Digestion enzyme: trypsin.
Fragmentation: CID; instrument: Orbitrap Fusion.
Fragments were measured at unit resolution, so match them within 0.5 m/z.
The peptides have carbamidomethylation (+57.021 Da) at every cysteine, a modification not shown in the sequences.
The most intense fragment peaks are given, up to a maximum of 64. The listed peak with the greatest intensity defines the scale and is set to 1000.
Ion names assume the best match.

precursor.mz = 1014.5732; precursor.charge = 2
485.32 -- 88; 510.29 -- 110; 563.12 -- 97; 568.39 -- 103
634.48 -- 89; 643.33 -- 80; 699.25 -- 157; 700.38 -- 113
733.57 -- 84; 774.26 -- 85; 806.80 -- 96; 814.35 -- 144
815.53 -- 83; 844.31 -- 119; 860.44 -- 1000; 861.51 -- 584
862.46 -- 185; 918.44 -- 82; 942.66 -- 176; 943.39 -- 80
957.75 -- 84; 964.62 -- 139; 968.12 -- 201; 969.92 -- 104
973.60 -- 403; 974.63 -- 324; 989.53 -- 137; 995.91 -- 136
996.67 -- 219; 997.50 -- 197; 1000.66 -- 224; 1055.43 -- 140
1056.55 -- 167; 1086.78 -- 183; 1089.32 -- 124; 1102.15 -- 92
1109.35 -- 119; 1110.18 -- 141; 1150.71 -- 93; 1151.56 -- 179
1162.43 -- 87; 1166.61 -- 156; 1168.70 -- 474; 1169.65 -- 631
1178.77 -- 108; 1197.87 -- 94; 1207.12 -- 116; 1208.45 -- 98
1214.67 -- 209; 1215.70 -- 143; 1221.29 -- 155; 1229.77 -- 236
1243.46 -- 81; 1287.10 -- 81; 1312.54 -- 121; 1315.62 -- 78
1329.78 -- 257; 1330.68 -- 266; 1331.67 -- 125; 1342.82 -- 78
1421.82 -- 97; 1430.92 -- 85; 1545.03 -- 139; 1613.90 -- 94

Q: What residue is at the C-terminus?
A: That is arginine (R).

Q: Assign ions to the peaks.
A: 485.32: b5, 563.12: y5, 568.39: b6-H2O, 634.48: y6, 699.25: b7, 814.35: b8, 815.53: b8 isotope, 860.44: y8, 861.51: y8 isotope, 942.66: b9, 973.60: y9, 1055.43: b10, 1086.78: y10, 1150.71: b11-H2O, 1168.70: b11, 1214.67: y11, 1215.70: y11 isotope, 1329.78: y12, 1330.68: y12 isotope

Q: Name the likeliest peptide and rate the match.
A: LGKGETLDQLLPEAFAVAR - secure

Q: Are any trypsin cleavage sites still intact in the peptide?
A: 1, located after K3.